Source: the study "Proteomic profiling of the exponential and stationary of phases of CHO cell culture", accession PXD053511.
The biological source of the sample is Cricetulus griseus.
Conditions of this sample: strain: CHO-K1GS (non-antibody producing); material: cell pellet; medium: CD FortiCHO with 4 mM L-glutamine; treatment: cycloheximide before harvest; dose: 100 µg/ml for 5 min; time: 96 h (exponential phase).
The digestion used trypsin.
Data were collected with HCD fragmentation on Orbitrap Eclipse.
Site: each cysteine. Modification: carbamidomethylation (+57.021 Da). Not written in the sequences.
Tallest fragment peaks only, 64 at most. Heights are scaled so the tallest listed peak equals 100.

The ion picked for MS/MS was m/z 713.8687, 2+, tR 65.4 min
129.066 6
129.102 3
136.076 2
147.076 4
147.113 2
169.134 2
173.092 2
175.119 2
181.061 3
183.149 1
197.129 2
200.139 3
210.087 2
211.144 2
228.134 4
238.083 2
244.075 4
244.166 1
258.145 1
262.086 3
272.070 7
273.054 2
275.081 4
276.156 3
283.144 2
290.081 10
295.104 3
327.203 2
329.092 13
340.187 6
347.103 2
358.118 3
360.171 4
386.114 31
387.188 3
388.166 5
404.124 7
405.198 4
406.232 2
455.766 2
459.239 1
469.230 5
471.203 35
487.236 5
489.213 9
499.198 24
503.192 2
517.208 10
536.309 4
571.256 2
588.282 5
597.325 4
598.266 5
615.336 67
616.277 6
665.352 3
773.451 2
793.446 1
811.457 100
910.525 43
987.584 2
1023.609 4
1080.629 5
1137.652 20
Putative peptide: ECGGIVPVPLEEK
Probability: 99%
PTMs: only the fixed ones
Chemical formula: C62H103N15O21S
Theoretical neutral mass: 1425.7174 Da
Error: +3.8 ppm
Intensity explained: 82%
Measured neutral mass: 1425.723 Da
Residues whose order the peaks leave open: E1-C2, P7-V8, P9-L10
Assigned peaks:
129.066 6 ?
129.102 3 y1-H2O
136.076 2 ?
147.076 4 ?
147.113 2 y1
169.134 2 internal VP-CO
173.092 2 ?
175.119 2 ?
181.061 3 ?
183.149 1 internal PL-CO
197.129 2 internal VP
200.139 3 ?
210.087 2 ?
211.144 2 internal PL
228.134 4 internal GGI
238.083 2 ?
244.075 4 ?
244.166 1 ?
258.145 1 y2-H2O
262.086 3 a2
272.070 7 b2-H2O
273.054 2 ?
275.081 4 internal CGG
276.156 3 y2
283.144 2 ?
290.081 10 b2
295.104 3 ?
327.203 2 internal GGIV
329.092 13 b3-H2O
340.187 6 internal PLE
347.103 2 b3
358.118 3 ?
360.171 4 ?
386.114 31 b4-H2O
387.188 3 y3-H2O
388.166 5 internal CGGI
404.124 7 b4
405.198 4 y3
406.232 2 y7(2+)
455.766 2 y8(2+)
459.239 1 ?
469.230 5 internal PLEE
471.203 35 ?
487.236 5 ?
489.213 9 a5
499.198 24 b5-H2O
503.192 2 ?
517.208 10 b5
536.309 4 internal PVPLE
571.256 2 ?
588.282 5 a6
597.325 4 y5-H2O
598.266 5 b6-H2O
615.336 67 y5
616.277 6 b6
665.352 3 internal PVPLEE
773.451 2 ?
793.446 1 y7-H2O
811.457 100 y7
910.525 43 y8
987.584 2 ?
1023.609 4 y9
1080.629 5 y10
1137.652 20 y11